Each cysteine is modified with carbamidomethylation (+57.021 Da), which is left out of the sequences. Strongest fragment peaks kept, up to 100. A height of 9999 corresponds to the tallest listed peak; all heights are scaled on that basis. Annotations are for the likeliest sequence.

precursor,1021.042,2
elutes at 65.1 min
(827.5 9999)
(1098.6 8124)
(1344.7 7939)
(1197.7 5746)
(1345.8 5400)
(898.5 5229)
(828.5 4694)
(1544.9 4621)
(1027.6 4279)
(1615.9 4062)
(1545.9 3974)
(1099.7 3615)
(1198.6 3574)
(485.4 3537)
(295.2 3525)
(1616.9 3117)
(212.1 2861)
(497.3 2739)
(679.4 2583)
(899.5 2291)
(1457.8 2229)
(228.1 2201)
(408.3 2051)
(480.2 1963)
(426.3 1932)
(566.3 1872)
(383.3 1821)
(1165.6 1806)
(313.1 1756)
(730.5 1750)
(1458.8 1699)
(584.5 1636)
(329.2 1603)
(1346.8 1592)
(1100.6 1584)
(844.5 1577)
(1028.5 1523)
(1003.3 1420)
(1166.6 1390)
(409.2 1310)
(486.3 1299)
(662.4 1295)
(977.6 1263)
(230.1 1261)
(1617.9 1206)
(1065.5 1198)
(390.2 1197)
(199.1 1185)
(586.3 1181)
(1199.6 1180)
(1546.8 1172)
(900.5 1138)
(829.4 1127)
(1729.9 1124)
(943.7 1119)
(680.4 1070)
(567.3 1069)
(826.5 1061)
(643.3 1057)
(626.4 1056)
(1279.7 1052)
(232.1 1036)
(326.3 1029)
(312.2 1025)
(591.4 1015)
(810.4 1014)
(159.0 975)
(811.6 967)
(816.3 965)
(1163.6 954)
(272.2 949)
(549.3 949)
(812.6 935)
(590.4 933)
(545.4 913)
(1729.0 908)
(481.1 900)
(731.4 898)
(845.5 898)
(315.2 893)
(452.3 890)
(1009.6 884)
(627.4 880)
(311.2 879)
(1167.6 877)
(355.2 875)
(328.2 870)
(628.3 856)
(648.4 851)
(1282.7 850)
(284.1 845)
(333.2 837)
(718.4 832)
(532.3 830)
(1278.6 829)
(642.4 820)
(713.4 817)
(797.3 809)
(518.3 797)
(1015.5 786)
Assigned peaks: 232.1 y2, 485.4 y5, 586.3 y6, 730.5 y8, 827.5 y9, 898.5 y10, 1027.6 y11, 1098.6 y12, 1197.7 y13, 1344.7 y14, 1457.8 y15, 1544.9 y16, 1615.9 y17, 1729.0 y18, 212.1 b2, 313.1 b3, 426.3 b4, 497.3 b5, 584.5 b6, 844.5 b8, 943.7 b9, 713.4 y8-NH3, 810.4 y9-NH3, 1009.6 y11-H2O, 295.2 b3-H2O, 408.3 b4-H2O, 480.2 b5-NH3, 566.3 b6-H2O, 679.4 b7-H2O, 826.5 b8-H2O, 486.3 y5 13C, 731.4 y8 13C, 828.5 y9 13C, 845.5 b8 13C, 899.5 y10 13C, 1028.5 y11 13C, 1099.7 y12 13C, 1198.6 y13 13C, 1345.8 y14 13C, 1458.8 y15 13C, 1545.9 y16 13C, 1616.9 y17 13C, 1729.9 y18 13C
Peptide: NPTLASLFVAEAPGSTPGVGR
Chance of being right: 99%
Other possibilities: none found
Modifications: none; Chemical formula: C90H145N25O29; Monoisotopic mass: 2040.0640 Da; Matched intensity: 67%; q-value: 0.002; Source protein: Uncharacterized protein (Tb07.22O10.540, Q57XM5); Species: Trypanosoma brucei; Observed mass: 2040.069 Da; Residues whose order the peaks leave open: N1-P2, G14-S15, P17-V19, G20-R21

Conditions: The sample is from Trypanosoma brucei. Conditions of this sample: strain: procyclic form 29-13; material: mitochondrial extract; extract: streptavidin pulldown of biotinylated proteins; genotype: RESC6-TurboID, RESC14 RNAi. Protease for the digest: trypsin. Fragmentation was carried out by HCD, with Orbitrap Fusion Lumos as the instrument. Fragment m/z values are accurate only to about 0.5.